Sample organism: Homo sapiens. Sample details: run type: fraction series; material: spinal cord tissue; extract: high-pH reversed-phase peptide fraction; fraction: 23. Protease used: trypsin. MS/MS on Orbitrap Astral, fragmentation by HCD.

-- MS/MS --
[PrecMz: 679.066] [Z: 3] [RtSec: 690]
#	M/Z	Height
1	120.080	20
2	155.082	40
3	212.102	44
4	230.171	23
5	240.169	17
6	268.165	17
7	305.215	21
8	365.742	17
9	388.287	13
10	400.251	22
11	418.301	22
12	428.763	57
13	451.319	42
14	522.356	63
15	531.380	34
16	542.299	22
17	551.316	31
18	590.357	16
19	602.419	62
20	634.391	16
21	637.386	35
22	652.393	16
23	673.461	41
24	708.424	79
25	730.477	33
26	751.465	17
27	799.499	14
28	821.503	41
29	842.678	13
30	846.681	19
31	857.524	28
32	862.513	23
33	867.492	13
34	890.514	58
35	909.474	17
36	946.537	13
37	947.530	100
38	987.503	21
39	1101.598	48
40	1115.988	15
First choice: [TMTpro]-LLAAGC[Carbamidomethyl]GPGLLADAK[TMTpro] 0.99
Modifications: a TMTpro tag on the N-terminus, carbamidomethylation on C6 and a TMTpro tag on K15 | Molecular formula: C78[13C]14H157N19[15N]4O25S | Calculated monoisotopic mass: 2034.1793 Da | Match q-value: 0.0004 | Protein's organism: Homo sapiens | Stretches of unproven order: P8-G9
Peaks accounted for: 947.530 (b7); 708.424 (y4); 522.356 (y2); 602.419 (b3); 890.514 (b6); 1101.598 (b9); 212.102 (int GPG); 451.319 (y1); 821.503 (y5); 673.461 (b4); 155.082 (int GP); 637.386 (y3); 531.380 (b2); 730.477 (b5); 862.513 (a6); 418.301 (b1); 305.215 (whole tag); 268.165 (int PGL)